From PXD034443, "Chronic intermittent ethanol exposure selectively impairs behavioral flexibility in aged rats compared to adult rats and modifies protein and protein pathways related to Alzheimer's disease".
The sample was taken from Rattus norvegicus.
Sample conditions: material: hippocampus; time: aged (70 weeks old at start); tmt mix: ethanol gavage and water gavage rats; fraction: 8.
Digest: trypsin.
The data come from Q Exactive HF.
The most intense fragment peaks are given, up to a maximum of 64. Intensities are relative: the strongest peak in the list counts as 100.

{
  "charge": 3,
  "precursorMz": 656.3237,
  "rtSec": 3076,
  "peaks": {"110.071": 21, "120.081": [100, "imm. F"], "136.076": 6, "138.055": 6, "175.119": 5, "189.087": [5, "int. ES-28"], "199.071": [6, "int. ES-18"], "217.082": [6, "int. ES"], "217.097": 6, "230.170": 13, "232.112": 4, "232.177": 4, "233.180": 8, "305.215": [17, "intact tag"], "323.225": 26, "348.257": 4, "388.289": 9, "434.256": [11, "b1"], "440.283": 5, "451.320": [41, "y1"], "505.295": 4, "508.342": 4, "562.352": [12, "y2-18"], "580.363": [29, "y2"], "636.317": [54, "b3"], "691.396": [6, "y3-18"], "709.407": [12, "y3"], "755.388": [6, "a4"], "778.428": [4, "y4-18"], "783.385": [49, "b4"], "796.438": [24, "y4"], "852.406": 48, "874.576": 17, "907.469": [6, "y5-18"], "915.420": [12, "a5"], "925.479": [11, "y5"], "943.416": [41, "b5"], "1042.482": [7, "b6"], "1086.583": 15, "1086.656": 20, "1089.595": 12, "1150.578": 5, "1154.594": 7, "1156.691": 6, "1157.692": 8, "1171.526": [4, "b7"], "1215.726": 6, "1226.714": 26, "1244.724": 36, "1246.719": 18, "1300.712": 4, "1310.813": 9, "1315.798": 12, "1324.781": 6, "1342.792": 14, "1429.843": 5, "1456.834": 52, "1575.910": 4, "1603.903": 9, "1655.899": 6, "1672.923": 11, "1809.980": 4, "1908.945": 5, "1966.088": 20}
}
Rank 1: (+304.21)-ESDFC(+57.02)VESEEK(+304.21)
ID confidence: 99%
Mods: a TMTpro tag on the N-terminus, carbamidomethylation on C5 and a TMTpro tag on K11; Elemental formula: C71[13C]14H133N15[15N]4O31S; Monoisotopic mass: 1965.9487 Da; Mass error: +0.3 ppm; Explained intensity: 47%; Cleavages seen: 9 of 10; Protein match: Olfactomedin-like protein 1 (Olfml1, Q66H86); Measured neutral mass: 1965.949 Da